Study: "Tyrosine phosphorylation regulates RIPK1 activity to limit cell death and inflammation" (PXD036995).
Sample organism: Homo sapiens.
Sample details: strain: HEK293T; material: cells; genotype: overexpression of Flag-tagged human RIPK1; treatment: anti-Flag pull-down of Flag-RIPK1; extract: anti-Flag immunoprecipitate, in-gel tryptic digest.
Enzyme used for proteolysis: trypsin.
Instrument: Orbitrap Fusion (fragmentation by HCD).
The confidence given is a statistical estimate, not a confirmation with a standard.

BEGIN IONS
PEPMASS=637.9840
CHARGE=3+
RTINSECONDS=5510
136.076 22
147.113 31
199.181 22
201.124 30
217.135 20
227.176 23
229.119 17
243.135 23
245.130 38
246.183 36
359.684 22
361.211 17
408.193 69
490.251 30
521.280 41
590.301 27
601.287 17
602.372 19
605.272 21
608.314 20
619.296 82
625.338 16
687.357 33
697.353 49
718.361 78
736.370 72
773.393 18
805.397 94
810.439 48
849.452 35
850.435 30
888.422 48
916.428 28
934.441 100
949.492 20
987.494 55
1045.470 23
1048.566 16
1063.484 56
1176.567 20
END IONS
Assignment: PFYLSQLEESVEEDVK
Confidence: 99%
Competing matches: none close
Calculated monoisotopic mass: 1910.9149 Da
Backbone bonds with an ion: 14 of 15
Protein: Receptor-interacting serine/threonine-protein kinase 1 (RIPK1, Q13546)
Organism: Homo sapiens
Annotation:
136.076 immonium Y
147.113 y1
201.124 int. LS
217.135 a2
229.119 int. VE
243.135 int. LE
245.130 b2
246.183 y2
359.684 y6++
361.211 y3
408.193 b3
490.251 y4
521.280 b4
590.301 b5-H2O
601.287 y5-H2O
608.314 b5
619.296 y5
718.361 y6
736.370 b6
805.397 y7
849.452 b7
916.428 y8-H2O
934.441 y8
1045.470 y9-H2O
1063.484 y9
1176.567 y10